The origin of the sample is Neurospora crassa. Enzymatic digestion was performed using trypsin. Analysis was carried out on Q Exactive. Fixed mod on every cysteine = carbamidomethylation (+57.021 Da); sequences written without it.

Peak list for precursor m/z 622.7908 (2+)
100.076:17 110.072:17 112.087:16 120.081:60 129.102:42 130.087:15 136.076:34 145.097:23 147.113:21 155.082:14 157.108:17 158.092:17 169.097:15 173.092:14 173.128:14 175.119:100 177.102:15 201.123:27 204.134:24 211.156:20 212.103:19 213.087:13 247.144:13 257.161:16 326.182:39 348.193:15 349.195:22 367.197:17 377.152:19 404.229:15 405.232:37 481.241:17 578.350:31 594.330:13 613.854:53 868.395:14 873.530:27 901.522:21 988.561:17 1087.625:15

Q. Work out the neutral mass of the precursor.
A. Evaluating 2 × (m/z − 1.00728) gives 1243.567 Da.

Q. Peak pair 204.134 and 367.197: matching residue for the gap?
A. The gap amounts to 163.063; the matching residue is tyrosine (Y) at residue mass 163.063.

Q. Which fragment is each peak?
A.
  147.11 y1
  204.13 y2
  367.20 y3
  481.24 y4
  594.33 y5
  868.40 y7
  173.09 b2
  129.10 y1-18
  130.09 y1-17
  155.08 b2-18
  212.10 b3-18
  145.10 a2
  120.08 immonium F
  136.08 immonium Y

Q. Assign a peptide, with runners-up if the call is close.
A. ATGFNCLNYGK [secure, 99%]

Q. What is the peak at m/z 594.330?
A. The peak at m/z 594.330 belongs to y5, i.e. the last 5 residues (LNYGK), charge 1+.

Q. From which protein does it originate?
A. WSC domain-containing protein (NCU01395, Q7S766), residues 170 to 180.

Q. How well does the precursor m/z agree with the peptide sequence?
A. The calculated m/z comes out at 622.7901, for an error of +1.2 ppm.